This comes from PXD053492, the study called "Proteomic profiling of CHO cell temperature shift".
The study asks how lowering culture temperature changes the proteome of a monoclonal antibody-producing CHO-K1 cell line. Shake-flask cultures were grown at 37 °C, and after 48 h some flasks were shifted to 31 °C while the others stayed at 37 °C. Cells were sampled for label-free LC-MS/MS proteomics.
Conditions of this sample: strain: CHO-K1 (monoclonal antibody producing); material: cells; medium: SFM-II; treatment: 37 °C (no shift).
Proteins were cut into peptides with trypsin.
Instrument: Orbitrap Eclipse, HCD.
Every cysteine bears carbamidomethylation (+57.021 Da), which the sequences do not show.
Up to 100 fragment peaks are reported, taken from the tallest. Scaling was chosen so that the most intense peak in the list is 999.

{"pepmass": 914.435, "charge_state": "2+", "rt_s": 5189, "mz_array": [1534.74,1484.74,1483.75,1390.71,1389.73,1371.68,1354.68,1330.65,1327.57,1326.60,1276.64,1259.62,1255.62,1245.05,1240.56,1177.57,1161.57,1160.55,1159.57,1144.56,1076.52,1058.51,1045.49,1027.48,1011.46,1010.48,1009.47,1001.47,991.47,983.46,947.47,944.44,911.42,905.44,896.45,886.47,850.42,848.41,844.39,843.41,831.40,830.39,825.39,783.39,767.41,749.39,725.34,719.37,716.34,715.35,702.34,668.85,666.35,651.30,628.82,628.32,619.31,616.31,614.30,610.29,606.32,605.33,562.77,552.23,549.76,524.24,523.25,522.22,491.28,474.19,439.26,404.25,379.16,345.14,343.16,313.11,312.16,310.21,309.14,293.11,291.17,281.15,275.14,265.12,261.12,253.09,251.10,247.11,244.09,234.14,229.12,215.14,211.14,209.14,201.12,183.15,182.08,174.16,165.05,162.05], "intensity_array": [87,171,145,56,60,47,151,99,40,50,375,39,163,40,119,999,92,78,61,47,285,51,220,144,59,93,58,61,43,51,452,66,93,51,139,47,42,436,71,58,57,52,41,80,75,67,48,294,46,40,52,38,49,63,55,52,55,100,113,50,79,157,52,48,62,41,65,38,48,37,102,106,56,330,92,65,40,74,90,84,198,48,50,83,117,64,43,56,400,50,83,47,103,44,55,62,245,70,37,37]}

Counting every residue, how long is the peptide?
Length: 15 residues.

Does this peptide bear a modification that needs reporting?
No modifications to list.

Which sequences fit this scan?
1. LEAYHTQTTPLVEYY | high, 99%

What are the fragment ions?
- 182.08: y1 +Y
- 345.14: y2 +Y
- 474.19: y3 +E
- 783.39: y6 +PLV
- 614.30: b5
- 715.35: b6 +T
- 843.41: b7 +Q
- 944.44: b8 +T
- 1045.49: b9 +T
- 523.25: b9²⁺
- 1255.62: b11 +PL
- 628.32: b11²⁺
- 1354.68: b12 +V
- 1483.75: b13 +E
- 825.39: b7-H2O
- 1027.48: b9-H2O
- 562.77: b10-H2O²⁺
- 619.31: b11-H2O²⁺
- 668.85: b12-H2O²⁺
- 215.14: a2
- 905.44: precursor-H2O²⁺
- 310.21: int. PLV
- 439.26: int. PLVE
- 628.82: b11²⁺ M+1

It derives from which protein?
Adenylate kinase 2, mitochondrial (Ak2, A0A9J7FF76), residues 187 to 201; the same sequence is also encoded elsewhere (other genes: 1).

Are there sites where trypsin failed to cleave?
Missed sites: 0.

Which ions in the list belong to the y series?
y1, y2, y3 and y6.